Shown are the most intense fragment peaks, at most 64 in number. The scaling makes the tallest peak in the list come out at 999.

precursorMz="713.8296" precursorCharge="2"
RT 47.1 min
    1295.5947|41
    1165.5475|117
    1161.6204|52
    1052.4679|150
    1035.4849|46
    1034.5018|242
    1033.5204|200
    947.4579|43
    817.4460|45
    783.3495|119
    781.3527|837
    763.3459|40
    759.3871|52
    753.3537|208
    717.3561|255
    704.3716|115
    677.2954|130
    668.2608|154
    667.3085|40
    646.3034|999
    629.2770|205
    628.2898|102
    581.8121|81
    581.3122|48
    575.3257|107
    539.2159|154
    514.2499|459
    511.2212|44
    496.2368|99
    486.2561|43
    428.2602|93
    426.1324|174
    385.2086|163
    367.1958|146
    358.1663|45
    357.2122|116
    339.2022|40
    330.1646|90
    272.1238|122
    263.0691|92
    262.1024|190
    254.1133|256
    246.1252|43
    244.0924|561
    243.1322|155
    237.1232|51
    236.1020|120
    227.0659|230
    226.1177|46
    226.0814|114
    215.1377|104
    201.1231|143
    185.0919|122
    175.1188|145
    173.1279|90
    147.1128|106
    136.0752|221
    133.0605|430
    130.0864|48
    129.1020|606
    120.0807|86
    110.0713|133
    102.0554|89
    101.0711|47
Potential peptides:
  NKDM(+15.99)YIPSSLEN (99%)
Modified residues: oxidation on M4; Cleavages seen: 6 of 11; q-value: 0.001; Protein match: Uncharacterized protein (A0A7M7TCF4); Residues: 417-428; Organism: Nasonia vitripennis; Neutral mass: 1425.645 Da; Cleavage: one end was not made by the enzyme; Order taken from the database: N1-D3, M4-Y5, P7-S9
Ions assigned: E immonium 102.06, y1 133.06, Y immonium 136.08, int(SL-CO) 173.13, int(PS) 185.09, int(SL) 201.12, int(LE-CO) 215.14, b2-NH3 226.12, int(LE) 243.13, y2-H2O 244.09, int(PSS-H2O) 254.11, y2 262.10, int(DM(+15.99)) 263.07, int(PSS) 272.12, int(SLE) 330.16, b3 358.17, int(IPSS) 385.21, int(DM(+15.99)Y) 426.13, int(PSSLE) 514.25, int(DM(+15.99)YI) 539.22, y6-H2O 628.29, y6-NH3 629.28, y6 646.30, b5 668.26, b6-CH4SO 717.36, a6 753.35, y7 759.39, b6-H2O 763.35, b6 781.35, b9 1052.47, b10 1165.55

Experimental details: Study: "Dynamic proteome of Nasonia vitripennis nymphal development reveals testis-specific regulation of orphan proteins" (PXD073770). The sample was taken from Nasonia vitripennis. Digestion of the proteins employed trypsin. The experiment used Q Exactive HF as its mass spectrometer.